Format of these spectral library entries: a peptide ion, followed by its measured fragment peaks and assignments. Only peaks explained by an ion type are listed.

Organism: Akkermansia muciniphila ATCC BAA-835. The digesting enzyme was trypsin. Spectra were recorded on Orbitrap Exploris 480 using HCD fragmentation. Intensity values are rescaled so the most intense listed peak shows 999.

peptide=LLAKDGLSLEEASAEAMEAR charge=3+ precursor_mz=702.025
102.055 362 immonium E
175.119 218 y1+
199.180 407 a2+
227.176 287 b2+
246.156 285 y2+
375.197 133 y3+
506.239 318 y4+
520.803 159 b10++
577.276 685 y5+
585.325 153 b11++
706.319 801 y6+
711.441 140 b7+
777.357 579 y7+
780.455 155 b8-H2O+
798.478 305 b8+
864.387 999 y8+
911.559 218 b9+
935.428 526 y9+
939.452 88 y18++
1040.604 220 b10+
1046.458 72 y10-H2O+
1064.466 273 y10+
1193.503 98 y11+
Reliability: confident, 99%

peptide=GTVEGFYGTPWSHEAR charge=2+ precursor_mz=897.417
120.080 58 immonium F
136.076 76 immonium Y
159.076 51 b2+
175.119 77 y1+
201.123 35 internal TV
229.118 93 internal VE
240.134 323 b3-H2O+
246.156 129 y2+
258.145 46 b3+
286.140 59 internal VEG
334.138 50 internal EGF
359.192 40 a4+
369.177 46 b4-H2O+
375.196 75 y3+
387.188 63 b4+
426.195 73 b5-H2O+
444.209 57 b5+
469.207 33 internal FYGT
512.256 136 y4+
563.281 72 a6+
573.266 157 b6-H2O+
591.279 54 b6+
593.272 29 y10-H2O++
599.289 150 y5+
602.281 76 y10++
675.818 42 y11++
695.317 28 y12-H2O++
704.327 91 y12++
704.828 97 y12++ iso1
736.326 72 b7-H2O+
759.841 37 y13-H2O++
760.339 60 y13-NH3++
768.850 69 y13++
769.346 106 y13++ iso1
785.371 65 y6+
818.384 43 y14++
818.884 69 y14++ iso1
865.392 43 y7-NH3+
882.422 999 y7+
894.406 59 b9-H2O+
983.469 166 y8+
1022.479 54 y9-H2O+
1040.490 771 y9+
1185.554 42 y10-H2O+
1203.557 717 y10+
1350.623 147 y11+
1389.627 28 y12-H2O+
1390.622 30 y12-NH3+
1407.646 321 y12+
1536.688 112 y13+
1537.691 121 y13+ iso1
Reliability: confident, 99%

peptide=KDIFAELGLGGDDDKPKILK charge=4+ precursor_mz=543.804
102.055 97 immonium E
115.050 12 internal GG
120.081 43 immonium F
129.102 161 y1-H2O+
130.086 52 y1-NH3+
143.118 191 internal LG-CO
147.113 107 y1+
171.113 78 internal LG
201.087 27 internal AE
226.119 19 b2-H2O+
226.155 15 internal KP
228.134 22 internal GLG
230.077 23 internal GGD
242.186 15 y2-H2O+
244.129 37 b2+
260.197 123 y2+
345.102 24 internal GGDD
348.154 22 internal FAE
352.683 22 b6++
357.213 42 b3+
373.279 33 y3+
376.187 17 internal DIF
395.886 22 y11+++
409.227 13 b7++
421.278 31 y7++
433.582 30 y12+++
437.740 12 b8++
447.223 14 internal DIFA
452.324 19 internal PKIL
461.240 13 internal IFAE
478.795 42 y8++
504.281 87 b4+
536.305 41 y9++
547.322 19 a5+
555.812 18 y10-H2O++
564.816 136 y10++
575.318 164 b5+
584.323 89 y11-H2O++
593.327 999 y11++
598.428 132 y5+
640.863 15 y12-H2O++
641.356 13 y12-NH3++
649.869 200 y12++
669.375 53 y13-H2O++
676.362 41 a6+
678.380 601 y13++
686.348 46 b6-H2O+
704.361 610 b6+
726.529 67 y6+
734.922 98 y14++
789.454 12 a7+
790.435 14 y15-H2O++
817.450 50 b7+
841.555 47 y7+
846.472 13 a8+
856.461 33 b8-H2O+
874.466 243 b8+
956.582 34 y8+
1071.599 12 y9+
1128.618 15 y10+
1185.647 66 y11+
Reliability: confident, 99%